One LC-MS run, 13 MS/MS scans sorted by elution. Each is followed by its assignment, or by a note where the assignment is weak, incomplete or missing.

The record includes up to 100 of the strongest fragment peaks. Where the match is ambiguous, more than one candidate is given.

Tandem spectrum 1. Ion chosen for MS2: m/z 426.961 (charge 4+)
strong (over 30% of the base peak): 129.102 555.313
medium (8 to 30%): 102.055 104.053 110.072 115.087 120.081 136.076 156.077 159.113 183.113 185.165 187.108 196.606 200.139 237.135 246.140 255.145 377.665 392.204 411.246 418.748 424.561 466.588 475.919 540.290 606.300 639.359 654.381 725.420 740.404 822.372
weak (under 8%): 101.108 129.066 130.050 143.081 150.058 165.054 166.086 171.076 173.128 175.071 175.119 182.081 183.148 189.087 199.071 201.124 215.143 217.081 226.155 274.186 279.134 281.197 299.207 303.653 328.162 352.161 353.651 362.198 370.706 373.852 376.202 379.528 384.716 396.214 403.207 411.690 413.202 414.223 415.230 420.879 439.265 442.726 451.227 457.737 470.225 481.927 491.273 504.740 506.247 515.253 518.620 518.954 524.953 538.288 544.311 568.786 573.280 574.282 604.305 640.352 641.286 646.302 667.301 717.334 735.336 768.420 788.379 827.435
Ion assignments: 175.119 = y1, 274.186 = y2, 411.246 = y3, 540.290 = y4, 639.359 = y5, 740.404 = y6, 370.706 = y6++, 827.435 = y7, 414.223 = y7++, 457.737 = y8++, 515.253 = y9++, 362.198 = y6-NH3++, 506.247 = y9-H2O++, 101.108 = imm K, 102.055 = imm E, 104.053 = imm M, 110.072 = imm H
Ranking:
1. MKSVETDSSTVEHVR, probability 90%
Theoretical neutral mass: 1703.8148 Da
Protein: Cytoplasmic FMR1-interacting protein 2 (CYFIP2, Q96F07)
Neutral mass: 1703.815 Da

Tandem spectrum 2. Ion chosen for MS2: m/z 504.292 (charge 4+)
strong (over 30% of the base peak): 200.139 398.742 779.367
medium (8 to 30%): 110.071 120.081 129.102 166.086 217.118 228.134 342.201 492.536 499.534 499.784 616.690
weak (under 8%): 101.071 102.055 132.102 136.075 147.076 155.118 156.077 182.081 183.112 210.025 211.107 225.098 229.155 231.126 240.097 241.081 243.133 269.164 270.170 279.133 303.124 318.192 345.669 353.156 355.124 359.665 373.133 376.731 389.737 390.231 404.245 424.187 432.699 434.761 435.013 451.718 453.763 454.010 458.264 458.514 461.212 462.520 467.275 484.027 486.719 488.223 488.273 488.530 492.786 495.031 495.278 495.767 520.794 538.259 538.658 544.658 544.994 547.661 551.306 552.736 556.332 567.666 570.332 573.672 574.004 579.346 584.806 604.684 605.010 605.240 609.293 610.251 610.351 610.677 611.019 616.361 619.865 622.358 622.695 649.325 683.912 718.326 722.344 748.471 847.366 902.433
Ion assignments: 166.086 = y1, 551.306 = y9++, 547.661 = y13+++, 243.133 = b2, 520.794 = b8++, 570.332 = b9++, 619.865 = b10++, 683.912 = b11++, 544.658 = b13+++, 573.672 = b14+++, 616.361 = b15+++, 499.534 = precursor-NH3++++, 101.071 = imm Q, 102.055 = imm E, 110.071 = imm H, 120.081 = imm F, 499.784 = precursor-NH3++++ iso1, 544.994 = b13+++ iso1, 574.004 = b14+++ iso1, 616.690 = b15+++ iso1
Ranking:
1. LEERRVKEVVKKHSQF as its M+2 isotope, probability 90%
Theoretical neutral mass: 2011.1327 Da
Neutral mass: 2013.139 Da (M+2 peak)

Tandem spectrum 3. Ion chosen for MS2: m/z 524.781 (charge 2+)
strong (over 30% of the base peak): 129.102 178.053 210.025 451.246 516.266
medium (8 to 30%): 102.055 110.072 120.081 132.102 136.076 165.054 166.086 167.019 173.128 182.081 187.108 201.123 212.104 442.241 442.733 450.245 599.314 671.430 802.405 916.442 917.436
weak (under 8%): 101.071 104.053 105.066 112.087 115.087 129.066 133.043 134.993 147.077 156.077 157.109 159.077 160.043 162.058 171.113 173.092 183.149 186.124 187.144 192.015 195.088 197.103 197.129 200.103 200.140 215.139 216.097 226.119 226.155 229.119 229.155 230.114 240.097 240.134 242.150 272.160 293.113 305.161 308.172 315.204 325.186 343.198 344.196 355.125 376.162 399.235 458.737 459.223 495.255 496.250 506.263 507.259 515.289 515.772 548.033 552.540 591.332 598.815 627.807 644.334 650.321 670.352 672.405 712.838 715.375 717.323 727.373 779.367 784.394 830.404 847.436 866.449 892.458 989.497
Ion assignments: 166.086 = y1, 450.245 = y4, 650.321 = y6, 779.367 = y7, 892.458 = y8, 399.235 = b3, 599.314 = b5, 670.352 = b6, 727.373 = b7, 442.241 = b8++, 305.161 = y2-NH3, 866.449 = b8-NH3, 515.772 = precursor-H2O++, 516.266 = precursor-NH3++, 102.055 = imm E, 112.087 = imm R-NH3, 120.081 = imm F
Ranking:
1. RLEAEAGRF, probability 90%
Theoretical neutral mass: 1047.5461 Da
Protein: Plectin (PLEC, Q15149)
Neutral mass: 1047.547 Da

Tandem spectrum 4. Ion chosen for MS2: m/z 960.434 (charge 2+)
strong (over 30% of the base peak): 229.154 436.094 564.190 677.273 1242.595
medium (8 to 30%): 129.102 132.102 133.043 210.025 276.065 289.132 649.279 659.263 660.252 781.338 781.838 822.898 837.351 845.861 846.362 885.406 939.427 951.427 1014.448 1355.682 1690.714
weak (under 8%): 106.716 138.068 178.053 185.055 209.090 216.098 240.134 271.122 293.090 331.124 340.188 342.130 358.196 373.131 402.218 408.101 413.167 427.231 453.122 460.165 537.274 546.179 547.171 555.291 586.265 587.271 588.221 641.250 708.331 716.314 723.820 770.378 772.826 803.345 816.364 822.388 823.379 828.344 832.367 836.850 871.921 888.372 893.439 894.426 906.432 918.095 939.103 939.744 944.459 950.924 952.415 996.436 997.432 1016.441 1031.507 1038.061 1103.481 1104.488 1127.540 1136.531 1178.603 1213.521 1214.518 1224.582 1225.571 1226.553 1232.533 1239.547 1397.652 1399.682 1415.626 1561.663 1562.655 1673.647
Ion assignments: 132.102 = y1, 229.154 = y2, 358.196 = y3, 816.364 = y7, 944.459 = y8, 1031.507 = y9, 1242.595 = y11, 1355.682 = y12, 276.065 = b2, 436.094 = b3, 564.190 = b4, 677.273 = b5, 888.372 = b7, 723.820 = b12++, 1561.663 = b13, 781.338 = b13++, 1690.714 = b14, 845.861 = b14++, 340.188 = y3-H2O, 1127.540 = y10-H2O, 1224.582 = y11-H2O, 1225.571 = y11-NH3, 546.179 = b4-H2O, 659.263 = b5-H2O, 660.252 = b5-NH3, 1214.518 = b10-NH3, 772.826 = b13-NH3++, 836.850 = b14-H2O++, 837.351 = b14-NH3++, 133.043 = a1, 408.101 = a3, 649.279 = a5, 950.924 = precursor-H2O++, 951.427 = precursor-NH3++, 216.098 = QS internal, 289.132 = C[Carbamidomethyl]K internal, 331.124 = SQD internal, 342.130 = DEP internal, 402.218 = C[Carbamidomethyl]KL internal, 427.231 = PNSK internal, 460.165 = SQDE internal, 555.291 = PNSKQ internal, 781.838 = b13++ iso1, 846.362 = b14++ iso1, 1562.655 = b13 iso1
Ranking:
1. C[Carbamidomethyl]DC[Carbamidomethyl]KLPNSKQSQDEPL as its M+1 isotope, probability 99%
Theoretical neutral mass: 1917.8561 Da
Protein: TAR DNA-binding protein 43 (TARDBP, Q13148)
Neutral mass: 1918.853 Da (M+1 peak)

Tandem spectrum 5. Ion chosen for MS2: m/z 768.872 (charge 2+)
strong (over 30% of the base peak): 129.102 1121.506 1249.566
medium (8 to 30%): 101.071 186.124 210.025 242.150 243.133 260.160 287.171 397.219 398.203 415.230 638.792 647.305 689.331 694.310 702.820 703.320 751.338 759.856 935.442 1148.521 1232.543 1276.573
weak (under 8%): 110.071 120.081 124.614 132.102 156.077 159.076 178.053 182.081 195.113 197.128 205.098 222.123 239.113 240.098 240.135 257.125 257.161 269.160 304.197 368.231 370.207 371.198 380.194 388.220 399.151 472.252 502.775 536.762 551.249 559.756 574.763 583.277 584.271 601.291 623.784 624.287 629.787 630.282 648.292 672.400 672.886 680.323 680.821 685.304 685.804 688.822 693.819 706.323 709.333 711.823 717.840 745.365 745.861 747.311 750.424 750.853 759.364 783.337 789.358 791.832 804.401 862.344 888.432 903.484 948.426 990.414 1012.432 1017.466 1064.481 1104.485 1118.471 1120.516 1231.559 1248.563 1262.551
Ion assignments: 132.102 = y1, 260.160 = y2, 388.220 = y3, 804.401 = y6, 935.442 = y7, 1064.481 = y8, 1121.506 = y9, 1249.566 = y10, 689.331 = y11++, 717.840 = y12++, 159.076 = b2, 287.171 = b3, 415.230 = b4, 472.252 = b5, 601.291 = b6, 888.432 = b8, 1017.466 = b9, 1148.521 = b10, 574.763 = b10++, 1276.573 = b11, 638.792 = b11++, 702.820 = b12++, 242.150 = y2-H2O, 243.133 = y2-NH3, 370.207 = y3-H2O, 630.282 = y5-H2O, 1104.485 = y9-NH3, 1231.559 = y10-H2O, 1232.543 = y10-NH3, 680.323 = y11-H2O++, 680.821 = y11-NH3++, 709.333 = y12-NH3++, 269.160 = b3-H2O, 397.219 = b4-H2O, 398.203 = b4-NH3, 583.277 = b6-H2O, 584.271 = b6-NH3, 629.787 = b11-H2O++, 693.819 = b12-H2O++, 694.310 = b12-NH3++, 1120.516 = a10, 759.364 = precursor-H2O++, 759.856 = precursor-NH3++, 186.124 = GK internal, 257.125 = QQ internal, 257.161 = KQ internal, 101.071 = imm Q, 703.320 = b12++ iso1
Ranking:
1. TGKQGEMREMQQL as its M+1 isotope, probability 99%
Theoretical neutral mass: 1534.7232 Da
Protein: Structural maintenance of chromosomes protein 3 (SMC3, Q9UQE7)
Neutral mass: 1535.729 Da (M+1 peak)

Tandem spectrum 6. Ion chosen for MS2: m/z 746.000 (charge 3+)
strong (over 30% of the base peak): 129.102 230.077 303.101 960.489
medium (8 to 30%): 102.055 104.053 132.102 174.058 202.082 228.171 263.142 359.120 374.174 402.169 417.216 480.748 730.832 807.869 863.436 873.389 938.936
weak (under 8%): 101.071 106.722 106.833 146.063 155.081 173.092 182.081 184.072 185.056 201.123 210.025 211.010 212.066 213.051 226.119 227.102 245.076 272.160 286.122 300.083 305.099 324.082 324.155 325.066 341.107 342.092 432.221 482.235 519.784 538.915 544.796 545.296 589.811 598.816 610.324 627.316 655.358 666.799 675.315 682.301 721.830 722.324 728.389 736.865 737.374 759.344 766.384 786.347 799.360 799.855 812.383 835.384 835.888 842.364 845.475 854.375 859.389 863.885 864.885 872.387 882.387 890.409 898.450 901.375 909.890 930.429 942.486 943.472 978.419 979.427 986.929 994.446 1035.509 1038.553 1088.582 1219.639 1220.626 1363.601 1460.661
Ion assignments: 132.102 = y1, 263.142 = y2, 417.216 = y4, 898.450 = y8, 1035.509 = y9, 890.409 = y16++, 938.936 = y17++, 230.077 = b2, 359.120 = b3, 909.890 = b16++, 986.929 = b18++, 930.429 = y17-NH3++, 994.446 = y18-H2O++, 212.066 = b2-H2O, 213.051 = b2-NH3, 341.107 = b3-H2O, 342.092 = b3-NH3, 901.375 = b16-NH3++, 978.419 = b18-NH3++, 202.082 = a2, 286.122 = PGM internal, 324.155 = EPP internal, 482.235 = PQQQ internal, 101.071 = imm Q, 102.055 = imm E, 104.053 = imm M
Ranking:
1. NDEPPEGSMKDHPQQQPGML as its M+1 isotope, probability 90%
Theoretical neutral mass: 2233.9732 Da
Protein: Transmembrane protein 263 (TMEM263, Q8WUH6)
Neutral mass: 2234.978 Da (M+1 peak)

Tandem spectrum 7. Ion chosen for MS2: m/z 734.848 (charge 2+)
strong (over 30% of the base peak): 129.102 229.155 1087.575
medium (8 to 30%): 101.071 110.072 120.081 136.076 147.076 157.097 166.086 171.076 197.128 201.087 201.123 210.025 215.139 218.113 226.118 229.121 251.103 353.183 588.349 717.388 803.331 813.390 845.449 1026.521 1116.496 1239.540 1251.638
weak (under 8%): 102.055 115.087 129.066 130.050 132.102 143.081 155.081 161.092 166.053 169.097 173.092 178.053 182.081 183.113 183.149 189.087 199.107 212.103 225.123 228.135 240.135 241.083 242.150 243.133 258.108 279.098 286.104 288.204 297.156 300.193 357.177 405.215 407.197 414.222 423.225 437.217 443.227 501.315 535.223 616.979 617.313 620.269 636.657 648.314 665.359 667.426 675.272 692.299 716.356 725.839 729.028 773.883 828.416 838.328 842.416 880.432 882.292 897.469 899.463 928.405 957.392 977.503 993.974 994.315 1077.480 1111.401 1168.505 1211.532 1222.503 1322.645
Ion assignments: 132.102 = y1, 229.155 = y2, 300.193 = y3, 665.359 = y7, 279.098 = b2, 675.272 = b6, 803.331 = b7, 957.392 = b9, 1168.505 = b11, 1239.540 = b12, 620.269 = b12++, 1222.503 = b12-NH3, 251.103 = a2, 725.839 = precursor-NH3++, 437.217 = PGPNA internal, 101.071 = imm Q, 110.072 = imm H, 136.076 = imm Y
Ranking:
1. DYSTAHQPGPNAPL as its M+1 isotope, probability 99%
Theoretical neutral mass: 1466.6790 Da
Protein: Chitinase domain-containing protein 1 (CHID1, Q9BWS9)
Neutral mass: 1467.681 Da (M+1 peak)

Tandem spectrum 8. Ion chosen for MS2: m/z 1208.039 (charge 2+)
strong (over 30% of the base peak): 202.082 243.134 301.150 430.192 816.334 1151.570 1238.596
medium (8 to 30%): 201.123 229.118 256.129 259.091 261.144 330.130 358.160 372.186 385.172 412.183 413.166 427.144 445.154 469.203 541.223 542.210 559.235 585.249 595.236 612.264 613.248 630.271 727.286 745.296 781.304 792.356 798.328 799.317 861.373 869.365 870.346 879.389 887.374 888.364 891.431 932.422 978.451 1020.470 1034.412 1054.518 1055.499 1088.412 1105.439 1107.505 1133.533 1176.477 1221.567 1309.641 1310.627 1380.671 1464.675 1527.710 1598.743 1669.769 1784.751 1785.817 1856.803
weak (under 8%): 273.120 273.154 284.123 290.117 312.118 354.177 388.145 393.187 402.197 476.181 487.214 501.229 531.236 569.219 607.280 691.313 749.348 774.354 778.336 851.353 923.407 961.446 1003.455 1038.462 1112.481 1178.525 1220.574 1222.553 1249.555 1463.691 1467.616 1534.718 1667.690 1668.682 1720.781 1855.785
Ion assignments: 261.144 = y2, 1054.518 = y10, 1151.570 = y11, 1238.596 = y12, 1309.641 = y13, 1380.671 = y14, 1527.710 = y15, 1598.743 = y16, 1669.769 = y17, 202.082 = b2, 301.150 = b3, 430.192 = b4, 559.235 = b5, 630.271 = b6, 745.296 = b7, 816.334 = b8, 887.374 = b9, 1034.412 = b10, 1105.439 = b11, 1176.477 = b12, 243.134 = y2-H2O, 1220.574 = y12-H2O, 1221.567 = y12-NH3, 284.123 = b3-NH3, 412.183 = b4-H2O, 413.166 = b4-NH3, 541.223 = b5-H2O, 542.210 = b5-NH3, 612.264 = b6-H2O, 613.248 = b6-NH3, 727.286 = b7-H2O, 798.328 = b8-H2O, 799.317 = b8-NH3, 869.365 = b9-H2O, 870.346 = b9-NH3, 1088.412 = b11-NH3, 1112.481 = b12-CH4SO, 273.154 = a3, 402.197 = a4, 531.236 = a5, 201.123 = TV internal, 229.118 = VE internal, 256.129 = ASP internal, 259.091 = EE internal, 273.120 = GNT internal, 290.117 = AAM[Oxidation] internal, 312.118 = EEA-H2O internal, 330.130 = EEA internal, 358.160 = VEE internal, 372.186 = GNTV internal, 388.145 = DGNT internal, 393.187 = ASPH internal, 445.154 = EEAD internal
Ranking:
1. SNVEEADAAM[Oxidation]AASPHAVDGNTVEL as its M+1 isotope, probability 99%
Theoretical neutral mass: 2413.0703 Da
Protein: Heterogeneous nuclear ribonucleoprotein A0 (HNRNPA0, Q13151)
Neutral mass: 2414.063 Da (M+1 peak)

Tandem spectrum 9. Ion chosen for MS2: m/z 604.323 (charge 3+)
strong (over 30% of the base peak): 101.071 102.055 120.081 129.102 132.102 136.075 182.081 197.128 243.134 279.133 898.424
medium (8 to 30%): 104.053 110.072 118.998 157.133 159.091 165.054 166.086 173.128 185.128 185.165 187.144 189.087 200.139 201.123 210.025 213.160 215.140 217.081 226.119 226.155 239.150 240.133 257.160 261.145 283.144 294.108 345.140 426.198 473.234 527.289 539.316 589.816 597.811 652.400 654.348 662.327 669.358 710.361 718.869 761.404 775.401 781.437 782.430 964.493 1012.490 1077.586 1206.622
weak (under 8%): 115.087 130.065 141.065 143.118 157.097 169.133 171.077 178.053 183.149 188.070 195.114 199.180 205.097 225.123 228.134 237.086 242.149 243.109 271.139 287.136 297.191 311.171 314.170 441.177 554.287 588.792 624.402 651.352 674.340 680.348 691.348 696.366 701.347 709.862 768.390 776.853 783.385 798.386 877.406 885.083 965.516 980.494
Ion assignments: 132.102 = y1, 261.145 = y2, 217.081 = b2, 345.140 = b3, 473.234 = b4, 669.358 = b6, 783.385 = b8, 898.424 = b9, 597.811 = b12++, 654.348 = b13++, 718.869 = b14++, 775.401 = b15++, 243.134 = y2-H2O, 651.352 = b6-H2O, 709.862 = b14-H2O++, 710.361 = b14-NH3++, 189.087 = a2, 297.191 = PKA internal, 311.171 = PVGG internal, 314.170 = AIE internal, 426.198 = PVGGD internal, 539.316 = PKAIE internal, 652.400 = PKAIEI internal, 101.071 = imm Q, 102.055 = imm E
Ranking:
1. SEQKPVGGDPKAIEIEL as its M+1 isotope, probability 99%
Theoretical neutral mass: 1808.9520 Da
Protein: Dystonin (DST, Q03001)
Neutral mass: 1809.947 Da (M+1 peak)

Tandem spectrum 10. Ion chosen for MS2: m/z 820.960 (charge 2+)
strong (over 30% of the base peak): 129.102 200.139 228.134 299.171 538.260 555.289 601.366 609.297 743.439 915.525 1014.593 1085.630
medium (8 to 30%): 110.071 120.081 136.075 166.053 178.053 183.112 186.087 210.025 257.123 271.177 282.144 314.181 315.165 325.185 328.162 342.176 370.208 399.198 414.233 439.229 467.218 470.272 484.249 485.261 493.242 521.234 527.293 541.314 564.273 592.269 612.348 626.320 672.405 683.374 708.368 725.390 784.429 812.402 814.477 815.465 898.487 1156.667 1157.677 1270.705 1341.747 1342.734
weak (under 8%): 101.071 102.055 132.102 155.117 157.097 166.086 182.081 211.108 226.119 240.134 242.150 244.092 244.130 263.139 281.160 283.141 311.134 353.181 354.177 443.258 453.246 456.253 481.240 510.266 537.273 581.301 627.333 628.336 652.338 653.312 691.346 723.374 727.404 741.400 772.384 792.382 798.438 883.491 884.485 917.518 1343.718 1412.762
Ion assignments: 132.102 = y1, 601.366 = y6, 672.405 = y7, 743.439 = y8, 814.477 = y9, 915.525 = y10, 1014.593 = y11, 1085.630 = y12, 1156.667 = y13, 1270.705 = y14, 1341.747 = y15, 228.134 = b2, 299.171 = b3, 370.208 = b4, 484.249 = b5, 555.289 = b6, 626.320 = b7, 725.390 = b8, 211.108 = b2-NH3, 281.160 = b3-H2O, 282.144 = b3-NH3, 353.181 = b4-NH3, 537.273 = b6-H2O, 538.260 = b6-NH3, 609.297 = b7-NH3, 708.368 = b8-NH3, 200.139 = a2, 271.177 = a3, 456.253 = a5, 527.293 = a6, 129.102 = GV-CO internal, 157.097 = GV internal, 186.087 = AN internal, 226.119 = TAA-H2O internal, 242.150 = AAV internal, 244.130 = TAA internal, 257.123 = AAN internal, 314.181 = KGQ internal, 315.165 = TAAA internal, 328.162 = AANA internal, 342.176 = GQGV internal, 101.071 = imm Q, 1157.677 = y13 iso1
Ranking:
1. NLAANAAVTAAAKGQGVL as its M+1 isotope, probability 99%
Theoretical neutral mass: 1638.9053 Da
Protein: Isoform 2 of Receptor expression-enhancing protein 2 (REEP2, Q9BRK0-2)
Neutral mass: 1639.905 Da (M+1 peak)

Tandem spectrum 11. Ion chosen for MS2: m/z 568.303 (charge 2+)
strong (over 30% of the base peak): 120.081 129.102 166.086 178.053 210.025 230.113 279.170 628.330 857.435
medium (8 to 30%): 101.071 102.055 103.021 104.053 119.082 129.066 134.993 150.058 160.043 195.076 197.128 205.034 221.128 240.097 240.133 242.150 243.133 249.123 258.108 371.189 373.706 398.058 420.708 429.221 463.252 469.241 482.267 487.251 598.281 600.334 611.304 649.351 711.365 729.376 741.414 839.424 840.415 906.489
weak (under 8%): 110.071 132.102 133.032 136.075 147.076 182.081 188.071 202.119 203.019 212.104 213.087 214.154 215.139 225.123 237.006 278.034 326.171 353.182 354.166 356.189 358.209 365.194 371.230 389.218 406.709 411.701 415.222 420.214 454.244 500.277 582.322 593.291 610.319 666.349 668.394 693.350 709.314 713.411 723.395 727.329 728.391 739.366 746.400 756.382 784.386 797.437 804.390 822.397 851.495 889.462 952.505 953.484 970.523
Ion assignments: 166.086 = y1, 279.170 = y2, 649.351 = y5, 906.489 = y7, 230.113 = b2, 358.209 = b3, 487.251 = b4, 600.334 = b5, 729.376 = b6, 365.194 = b6++, 857.435 = b7, 429.221 = b7++, 970.523 = b8, 389.218 = y3-H2O, 889.462 = y7-NH3, 212.104 = b2-H2O, 213.087 = b2-NH3, 469.241 = b4-H2O, 582.322 = b5-H2O, 711.365 = b6-H2O, 356.189 = b6-H2O++, 839.424 = b7-H2O, 840.415 = b7-NH3, 420.214 = b7-H2O++, 420.708 = b7-NH3++, 952.505 = b8-H2O, 953.484 = b8-NH3, 202.119 = a2, 214.154 = QL-CO internal, 215.139 = EL-CO internal, 225.123 = EL-H2O internal, 240.097 = EQ-H2O internal, 242.150 = QL internal, 243.133 = EL internal, 258.108 = EQ internal, 353.182 = LEQ-H2O internal, 371.189 = LEQ internal, 371.230 = KEL internal, 101.071 = imm Q, 102.055 = imm E, 120.081 = imm F
Ranking:
1. TQKELEQLF, probability 99%
Theoretical neutral mass: 1134.5921 Da
Neutral mass: 1134.591 Da

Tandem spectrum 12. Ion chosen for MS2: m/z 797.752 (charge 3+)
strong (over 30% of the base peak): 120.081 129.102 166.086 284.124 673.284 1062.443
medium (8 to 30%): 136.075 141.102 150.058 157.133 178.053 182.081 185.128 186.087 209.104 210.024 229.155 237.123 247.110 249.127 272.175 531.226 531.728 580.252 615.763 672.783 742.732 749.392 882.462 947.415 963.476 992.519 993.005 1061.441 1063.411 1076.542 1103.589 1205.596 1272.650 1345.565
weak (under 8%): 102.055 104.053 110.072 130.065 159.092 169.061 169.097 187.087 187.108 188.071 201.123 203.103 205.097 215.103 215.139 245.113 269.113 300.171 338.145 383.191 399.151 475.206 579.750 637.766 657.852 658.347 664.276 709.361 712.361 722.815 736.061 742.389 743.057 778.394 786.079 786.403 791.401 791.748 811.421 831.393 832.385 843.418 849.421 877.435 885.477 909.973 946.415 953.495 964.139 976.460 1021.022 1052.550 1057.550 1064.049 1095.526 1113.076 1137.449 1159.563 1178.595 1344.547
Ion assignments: 166.086 = y1, 778.394 = y6, 849.421 = y7, 963.476 = y8, 1076.542 = y9, 1205.596 = y10, 1052.550 = y19++, 186.087 = b2, 843.418 = b9, 1057.550 = b11, 657.852 = b13++, 1113.076 = b21++, 832.385 = y7-NH3, 658.347 = y11-H2O++, 169.061 = b2-NH3, 791.401 = precursor-H2O+++, 791.748 = precursor-NH3+++, 102.055 = imm E, 104.053 = imm M, 120.081 = imm F
Ranking:
1. GQTTGKGNVTLKELNARPMEVF as its M+1 isotope, probability 70%
2. GQTTGKGN[Deamidated]VTLKELNARPMEVF, probability 15%
The extra dalton could be deamidation or an isotope peak.
Protein: Small COPII coat GTPase SAR1A (SAR1A, Q9NR31)
Neutral mass: 2390.234 Da (M+1 peak)

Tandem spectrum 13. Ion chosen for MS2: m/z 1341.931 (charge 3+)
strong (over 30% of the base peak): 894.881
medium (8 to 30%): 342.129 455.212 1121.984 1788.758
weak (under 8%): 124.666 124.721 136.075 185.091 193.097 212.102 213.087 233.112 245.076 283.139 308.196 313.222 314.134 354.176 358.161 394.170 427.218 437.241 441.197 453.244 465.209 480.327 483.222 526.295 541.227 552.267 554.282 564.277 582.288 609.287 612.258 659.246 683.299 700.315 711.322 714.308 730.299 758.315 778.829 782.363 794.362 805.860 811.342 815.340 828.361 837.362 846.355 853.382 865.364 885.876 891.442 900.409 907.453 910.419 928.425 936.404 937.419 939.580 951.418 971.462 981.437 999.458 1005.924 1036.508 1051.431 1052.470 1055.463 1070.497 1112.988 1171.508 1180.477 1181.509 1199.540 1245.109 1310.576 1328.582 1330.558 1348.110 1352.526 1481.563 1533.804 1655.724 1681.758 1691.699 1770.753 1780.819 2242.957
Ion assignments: 233.112 = y2, 865.364 = y7, 936.404 = y8, 1051.431 = y9, 1180.477 = y10, 1352.526 = y12, 1481.563 = y13, 1691.699 = y15, 846.355 = y15++, 1788.758 = y16, 894.881 = y16++, 951.418 = y17++, 2242.957 = y20, 1121.984 = y20++, 1171.508 = y21++, 1348.110 = y25++, 700.315 = b7, 928.425 = b9, 999.458 = b10, 1070.497 = b11, 1199.540 = b12, 1328.582 = b13, 1681.758 = b17, 1780.819 = b18, 1770.753 = y16-H2O, 885.876 = y16-H2O++, 1112.988 = y20-H2O++, 811.342 = b8-H2O, 910.419 = b9-H2O, 1310.576 = b13-H2O, 971.462 = a10, 185.091 = PD-CO internal, 212.102 = PN internal, 213.087 = PD internal, 245.076 = DE internal, 283.139 = PNA internal, 308.196 = IPP internal, 342.129 = PDE internal, 354.176 = PNAA internal, 358.161 = IDE internal, 437.241 = EIPP internal, 441.197 = VPDE internal, 453.244 = PNAAV internal, 455.212 = PDEI internal, 552.267 = PDEIP internal, 609.287 = PPLEGD internal
Ranking:
1. GLGIDEDEVAAEEPNAAVPDEIPPLEGDEDASRMEEVD as its M+1 isotope, probability 90%
Theoretical neutral mass: 4021.7746 Da
Protein: Heat shock protein HSP 90-beta (HSP90AB1, P08238)
Neutral mass: 4022.771 Da (M+1 peak)

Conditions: Sample species: Homo sapiens. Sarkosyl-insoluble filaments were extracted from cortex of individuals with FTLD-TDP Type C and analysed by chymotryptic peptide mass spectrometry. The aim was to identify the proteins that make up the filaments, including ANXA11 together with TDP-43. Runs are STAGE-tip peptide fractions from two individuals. Sample details: material: prefrontal cortex, sarkosyl-insoluble filament extract; clinical group: FTLD-TDP type C; extract: sarkosyl-insoluble, chymotrypsin digest; fraction: 1. Protein digestion was performed with chymotrypsin. The instrument in this experiment was Q Exactive Plus; ions were fragmented by HCD.